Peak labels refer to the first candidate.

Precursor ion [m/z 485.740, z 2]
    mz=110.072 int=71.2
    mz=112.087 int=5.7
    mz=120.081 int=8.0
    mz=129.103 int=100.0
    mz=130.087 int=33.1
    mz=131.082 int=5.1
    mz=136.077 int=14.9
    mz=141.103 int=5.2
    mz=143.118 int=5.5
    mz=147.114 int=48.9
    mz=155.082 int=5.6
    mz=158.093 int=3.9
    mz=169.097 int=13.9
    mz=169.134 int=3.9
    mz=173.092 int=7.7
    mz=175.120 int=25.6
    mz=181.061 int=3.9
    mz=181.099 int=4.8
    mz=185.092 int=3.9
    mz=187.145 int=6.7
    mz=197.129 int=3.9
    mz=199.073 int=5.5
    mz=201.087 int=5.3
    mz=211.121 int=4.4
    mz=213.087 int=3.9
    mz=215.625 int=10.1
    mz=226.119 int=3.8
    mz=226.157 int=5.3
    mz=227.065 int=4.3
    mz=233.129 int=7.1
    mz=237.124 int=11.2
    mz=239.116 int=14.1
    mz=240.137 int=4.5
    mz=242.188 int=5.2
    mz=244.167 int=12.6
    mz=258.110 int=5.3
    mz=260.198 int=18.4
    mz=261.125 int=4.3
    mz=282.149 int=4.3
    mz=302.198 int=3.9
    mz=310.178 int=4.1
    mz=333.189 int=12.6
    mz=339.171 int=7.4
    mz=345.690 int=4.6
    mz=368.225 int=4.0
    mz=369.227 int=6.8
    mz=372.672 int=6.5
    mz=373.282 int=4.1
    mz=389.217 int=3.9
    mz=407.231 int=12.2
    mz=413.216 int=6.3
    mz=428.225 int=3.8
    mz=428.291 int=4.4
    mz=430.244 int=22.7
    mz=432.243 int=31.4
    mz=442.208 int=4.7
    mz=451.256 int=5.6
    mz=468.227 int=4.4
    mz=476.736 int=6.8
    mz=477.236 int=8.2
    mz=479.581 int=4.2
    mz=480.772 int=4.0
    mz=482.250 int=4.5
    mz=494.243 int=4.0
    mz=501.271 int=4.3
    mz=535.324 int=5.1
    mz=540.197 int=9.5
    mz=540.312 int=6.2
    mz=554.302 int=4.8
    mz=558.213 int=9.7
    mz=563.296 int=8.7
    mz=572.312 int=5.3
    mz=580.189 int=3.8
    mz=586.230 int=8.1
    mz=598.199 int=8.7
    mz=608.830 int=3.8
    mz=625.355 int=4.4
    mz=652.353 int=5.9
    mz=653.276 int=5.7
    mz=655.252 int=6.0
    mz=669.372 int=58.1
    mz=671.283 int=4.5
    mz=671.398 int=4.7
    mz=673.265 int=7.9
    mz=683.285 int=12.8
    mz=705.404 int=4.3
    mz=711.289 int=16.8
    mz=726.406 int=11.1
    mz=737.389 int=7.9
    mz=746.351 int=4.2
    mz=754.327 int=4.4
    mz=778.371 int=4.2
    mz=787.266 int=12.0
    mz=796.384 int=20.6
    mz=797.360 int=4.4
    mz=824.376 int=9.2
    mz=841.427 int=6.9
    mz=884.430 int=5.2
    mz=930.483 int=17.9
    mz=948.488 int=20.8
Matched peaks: y_1 147.114 | y_2 260.198 | y_3 373.282 | y_5 625.355 | y_6 726.406 | y_7 841.427 | b_5 598.199 | b_6 711.289 | b_7 824.376 | y_1-H2O 129.103 | y_1-NH3 130.087 | y_2-H2O 242.188 | b_2-H2O 227.065 | b_5-H2O 580.189 | a_6 683.285 | precursor-H2O^2+ 476.736
Putative IDs:
1) EDTETLIK + a sodium ion in place of a proton (+21.982 Da) (site open) (prob. 90%)
Precursor neutral mass: 969.465 Da

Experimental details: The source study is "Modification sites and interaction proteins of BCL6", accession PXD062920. The sample originates from Homo sapiens. Recorded for this sample: material: BCL6 immunocomplex gel band; extract: BCL6 immunoprecipitation, in-gel trypsin digest; treatment: bait: BCL6. Proteins were cut into peptides with trypsin. Which instrument and fragmentation? Orbitrap Fusion Lumos and HCD.